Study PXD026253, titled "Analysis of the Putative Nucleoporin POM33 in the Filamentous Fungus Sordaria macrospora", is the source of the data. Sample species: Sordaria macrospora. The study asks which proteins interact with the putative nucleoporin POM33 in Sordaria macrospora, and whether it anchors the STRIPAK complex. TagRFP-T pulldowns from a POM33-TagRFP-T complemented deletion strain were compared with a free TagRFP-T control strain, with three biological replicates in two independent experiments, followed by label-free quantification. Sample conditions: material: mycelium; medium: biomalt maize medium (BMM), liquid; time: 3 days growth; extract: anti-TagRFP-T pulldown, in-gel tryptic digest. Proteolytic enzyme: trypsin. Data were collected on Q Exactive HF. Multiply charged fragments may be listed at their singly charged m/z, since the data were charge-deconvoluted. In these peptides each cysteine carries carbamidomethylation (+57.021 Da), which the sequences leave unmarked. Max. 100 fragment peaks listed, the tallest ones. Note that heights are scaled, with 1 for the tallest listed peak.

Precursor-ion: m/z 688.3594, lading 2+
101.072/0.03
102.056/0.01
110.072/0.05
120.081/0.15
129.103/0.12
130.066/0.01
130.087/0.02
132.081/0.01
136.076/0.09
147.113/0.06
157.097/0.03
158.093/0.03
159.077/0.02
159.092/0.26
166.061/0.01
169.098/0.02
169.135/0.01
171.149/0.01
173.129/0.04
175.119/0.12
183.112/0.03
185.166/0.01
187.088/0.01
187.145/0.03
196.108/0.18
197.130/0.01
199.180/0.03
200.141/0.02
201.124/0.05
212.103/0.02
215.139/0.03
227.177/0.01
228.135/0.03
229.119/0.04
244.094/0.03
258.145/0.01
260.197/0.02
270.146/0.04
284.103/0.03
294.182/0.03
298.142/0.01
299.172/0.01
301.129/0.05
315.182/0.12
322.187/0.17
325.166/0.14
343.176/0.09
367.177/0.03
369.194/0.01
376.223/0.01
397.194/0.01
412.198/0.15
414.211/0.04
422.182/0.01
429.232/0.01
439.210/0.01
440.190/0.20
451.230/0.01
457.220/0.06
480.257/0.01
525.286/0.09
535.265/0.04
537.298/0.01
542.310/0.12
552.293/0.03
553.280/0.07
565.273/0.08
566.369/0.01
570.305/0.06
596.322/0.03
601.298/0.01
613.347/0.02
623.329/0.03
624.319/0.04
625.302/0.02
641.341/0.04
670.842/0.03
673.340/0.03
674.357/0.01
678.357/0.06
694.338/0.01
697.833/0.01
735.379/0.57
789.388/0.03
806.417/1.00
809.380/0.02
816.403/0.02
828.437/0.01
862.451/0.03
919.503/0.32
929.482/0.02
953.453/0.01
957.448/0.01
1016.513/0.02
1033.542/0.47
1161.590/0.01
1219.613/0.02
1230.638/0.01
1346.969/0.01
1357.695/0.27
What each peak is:
175.119,y1 +R
322.187,y2 +F
451.230,y3 +E
565.273,y4 +N
678.357,y5 +L
735.379,y6 +G
806.417,y7 +A
919.503,y8 +L
1033.542,y9 +N
1219.613,y10 +W
157.097,b1 +[Formyl]-K
343.176,b2 +W
457.220,b3 +N
570.305,b4 +L
641.341,b5 +A
158.093,y1-17
789.388,y7-17
1016.513,y9-17
325.166,b2-18
439.210,b3-18
440.190,b3-17
552.293,b4-18
553.280,b4-17
623.329,b5-18
624.319,b5-17
129.103,a1
315.182,a2
542.310,a4
613.347,a5
200.141,NL-28 internal
228.135,NL internal
244.094,NE internal
299.172,NLA internal
301.129,WN internal
414.211,WNL internal
102.056,E immonium
120.081,F immonium
159.092,W immonium
Sequence: [Formyl]-KWNLAGLNEFR (confidence 0.80); or K[Formyl]WNLAGLNEFR (confidence 0.10)
Too few site-determining ions to place the modification firmly.
Neutral mass: 1374.704 Da